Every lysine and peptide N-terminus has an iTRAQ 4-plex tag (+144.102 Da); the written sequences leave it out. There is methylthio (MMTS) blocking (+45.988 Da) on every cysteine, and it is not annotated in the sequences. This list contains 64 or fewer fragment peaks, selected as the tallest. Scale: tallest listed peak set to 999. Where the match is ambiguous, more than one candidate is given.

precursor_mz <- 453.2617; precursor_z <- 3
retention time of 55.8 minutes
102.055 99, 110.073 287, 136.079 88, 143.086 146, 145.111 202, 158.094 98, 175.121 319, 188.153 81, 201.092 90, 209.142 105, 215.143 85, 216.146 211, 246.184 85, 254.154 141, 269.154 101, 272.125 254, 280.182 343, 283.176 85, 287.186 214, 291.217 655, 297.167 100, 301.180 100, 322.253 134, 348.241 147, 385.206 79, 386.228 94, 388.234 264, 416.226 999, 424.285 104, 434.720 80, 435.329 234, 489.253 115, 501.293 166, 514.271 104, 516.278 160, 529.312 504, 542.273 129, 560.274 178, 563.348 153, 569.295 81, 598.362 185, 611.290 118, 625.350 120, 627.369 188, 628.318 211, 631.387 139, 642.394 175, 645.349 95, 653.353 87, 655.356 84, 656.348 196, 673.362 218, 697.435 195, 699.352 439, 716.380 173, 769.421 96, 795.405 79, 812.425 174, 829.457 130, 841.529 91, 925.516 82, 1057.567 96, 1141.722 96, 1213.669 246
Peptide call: AAEIIANAERR (prob. 0.99)
Calculated monoisotopic mass: 1356.7595 Da | Error: +2.7 ppm | Matched intensity: 39% | Protein match: ATP synthase subunit b (atpF, B5ER46) | Protein's organism: Acidithiobacillus ferrooxidans | Order not shown by the fragments: N7-R10
Assigned peaks: 102.055 imm. E; 158.094 y1-NH3; 175.121 y1; 188.153 a1; 216.146 b1; 287.186 b2; 388.234 a3; 416.226 b3; 514.271 y4-NH3; 529.312 b4; 628.318 y5-NH3; 642.394 b5; 645.349 y5; 699.352 y6-NH3; 716.380 y6; 812.425 y7-NH3; 829.457 y7; 925.516 y8-NH3

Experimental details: Source species: Acidithiobacillus ferrooxidans ATCC 53993. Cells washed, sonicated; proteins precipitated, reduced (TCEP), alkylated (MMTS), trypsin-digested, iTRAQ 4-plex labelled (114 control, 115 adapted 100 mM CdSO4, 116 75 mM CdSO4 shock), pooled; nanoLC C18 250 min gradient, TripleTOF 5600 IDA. Sample details: strain: ATCC 53993; material: cells; itraq mix: control (114), adapted to 100 mM CdSO4 (115), 60 min shock in 75 mM CdSO4 (116). enzyme=trypsin. Spectrometer: TripleTOF 5600.